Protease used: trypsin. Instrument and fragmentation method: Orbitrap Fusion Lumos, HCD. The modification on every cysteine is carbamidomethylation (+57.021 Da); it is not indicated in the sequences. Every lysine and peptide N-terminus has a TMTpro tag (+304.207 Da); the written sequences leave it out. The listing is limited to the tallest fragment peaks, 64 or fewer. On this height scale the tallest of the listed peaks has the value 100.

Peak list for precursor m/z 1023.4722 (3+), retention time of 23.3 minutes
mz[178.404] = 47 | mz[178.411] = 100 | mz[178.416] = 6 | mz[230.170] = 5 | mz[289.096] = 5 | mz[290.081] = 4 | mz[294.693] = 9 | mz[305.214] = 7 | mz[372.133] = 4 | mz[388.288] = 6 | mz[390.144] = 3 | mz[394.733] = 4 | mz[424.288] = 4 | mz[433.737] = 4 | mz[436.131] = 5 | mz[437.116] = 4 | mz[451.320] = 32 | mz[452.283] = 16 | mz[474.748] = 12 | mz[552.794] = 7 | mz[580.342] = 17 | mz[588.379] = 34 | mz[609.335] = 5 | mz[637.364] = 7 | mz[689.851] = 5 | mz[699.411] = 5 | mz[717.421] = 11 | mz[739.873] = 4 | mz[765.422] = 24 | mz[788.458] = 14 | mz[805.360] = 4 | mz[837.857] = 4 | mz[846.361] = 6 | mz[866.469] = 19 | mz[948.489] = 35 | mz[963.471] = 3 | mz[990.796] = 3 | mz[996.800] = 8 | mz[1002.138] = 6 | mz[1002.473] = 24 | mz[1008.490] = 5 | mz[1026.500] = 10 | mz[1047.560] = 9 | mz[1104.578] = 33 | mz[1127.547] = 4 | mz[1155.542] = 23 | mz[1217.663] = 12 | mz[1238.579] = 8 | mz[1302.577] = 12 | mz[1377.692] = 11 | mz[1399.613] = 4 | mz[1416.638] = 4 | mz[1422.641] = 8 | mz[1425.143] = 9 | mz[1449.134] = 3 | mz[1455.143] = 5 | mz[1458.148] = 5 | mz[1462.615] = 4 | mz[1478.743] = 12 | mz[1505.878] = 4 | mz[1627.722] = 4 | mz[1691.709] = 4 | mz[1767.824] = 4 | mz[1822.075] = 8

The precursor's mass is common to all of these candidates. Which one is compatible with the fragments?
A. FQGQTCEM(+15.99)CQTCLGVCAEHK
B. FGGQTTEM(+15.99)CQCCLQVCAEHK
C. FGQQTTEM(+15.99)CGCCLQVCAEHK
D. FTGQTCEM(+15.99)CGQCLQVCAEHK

Option: A; peptide: FQGQTCEM(+15.99)CQTCLGVCAEHK.

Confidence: confident
Peak identities: 289.096 (internal CQ) | 290.081 (internal CE) | 294.693 (y2²⁺) | 305.214 (cleaved tag) | 372.133 (internal QTC-H2O) | 390.144 (internal QTC) | 394.733 (y4²⁺) | 424.288 (a1) | 436.131 (internal M(+15.99)CQ) | 437.116 (internal CEM(+15.99)) | 451.320 (y1) | 452.283 (b1) | 474.748 (y5²⁺) | 552.794 (y7²⁺) | 580.342 (b2) | 588.379 (y2) | 609.335 (y8²⁺) | 637.364 (b3) | 699.411 (y3-H2O) | 717.421 (y3) | 739.873 (y10²⁺) | 765.422 (b4) | 788.458 (y4) | 866.469 (b5) | 948.489 (y5) | 1002.138 (precursor-CH4SO³⁺) | 1008.490 (b6-H2O) | 1026.500 (b6) | 1047.560 (y6) | 1104.578 (y7) | 1127.547 (a7) | 1155.542 (b7) | 1217.663 (y8) | 1238.579 (b8-CH4SO) | 1302.577 (b8) | 1377.692 (y9) | 1462.615 (b9) | 1478.743 (y10) | 1627.722 (b11-CH4SO) | 1691.709 (b11)